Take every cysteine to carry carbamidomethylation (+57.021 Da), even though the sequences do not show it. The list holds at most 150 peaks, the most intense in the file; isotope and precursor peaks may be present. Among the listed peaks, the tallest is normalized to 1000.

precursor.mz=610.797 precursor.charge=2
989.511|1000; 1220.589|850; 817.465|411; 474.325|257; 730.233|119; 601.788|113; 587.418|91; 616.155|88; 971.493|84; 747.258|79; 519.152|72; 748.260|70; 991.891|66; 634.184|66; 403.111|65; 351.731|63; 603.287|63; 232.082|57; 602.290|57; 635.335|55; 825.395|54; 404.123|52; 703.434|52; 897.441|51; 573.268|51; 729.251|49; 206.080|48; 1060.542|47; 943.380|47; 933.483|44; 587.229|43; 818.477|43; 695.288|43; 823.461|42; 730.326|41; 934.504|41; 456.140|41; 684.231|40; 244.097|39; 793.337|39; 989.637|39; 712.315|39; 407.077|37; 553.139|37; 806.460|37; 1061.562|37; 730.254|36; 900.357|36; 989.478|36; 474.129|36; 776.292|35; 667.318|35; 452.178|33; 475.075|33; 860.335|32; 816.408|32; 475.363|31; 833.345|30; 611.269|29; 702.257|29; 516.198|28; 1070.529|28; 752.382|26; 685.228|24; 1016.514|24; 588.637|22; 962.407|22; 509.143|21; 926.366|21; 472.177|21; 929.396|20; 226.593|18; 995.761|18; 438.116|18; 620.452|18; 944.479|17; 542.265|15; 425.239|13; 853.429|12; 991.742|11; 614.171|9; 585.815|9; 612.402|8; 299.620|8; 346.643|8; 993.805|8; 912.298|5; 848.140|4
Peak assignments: 474.325 -> y4; 587.418 -> y5; 817.465 -> y7; 989.511 -> y9; 1060.542 -> y10; 404.123 -> b4; 519.152 -> b5; 634.184 -> b6; 747.258 -> b7; 860.335 -> b8; 971.493 -> y9-H2O; 616.155 -> b6-H2O; 729.251 -> b7-H2O; 730.233 -> b7-NH3; 943.380 -> b9-H2O; 601.788 -> precursor-H2O++; 403.111 -> internal-GN(+0.98)DD; 602.290 -> precursor-H2O++ M+1; 730.254 -> b7-H2O M+1; 748.260 -> b7 M+1
Leading candidate: CAGN(+0.98)DDIITIK
How sure: firm
Formula: C50H85N13O20S
Intensity explained: 49%
Precursor neutral mass: 1219.579 Da
Order not shown by the fragments: G3-N4, T9-K11

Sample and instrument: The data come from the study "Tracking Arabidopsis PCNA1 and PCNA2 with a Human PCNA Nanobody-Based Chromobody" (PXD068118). Species sampled: Arabidopsis thaliana. Sample conditions: material: flower buds; genotype: pPCNA1-PCNA1-TagRFP expressing; treatment: pull-down with RFP-Trap; extract: formaldehyde cross-linked RFP-Trap immunoprecipitate. The protease used was trypsin. Acquisition instrument: timsTOF Pro 2.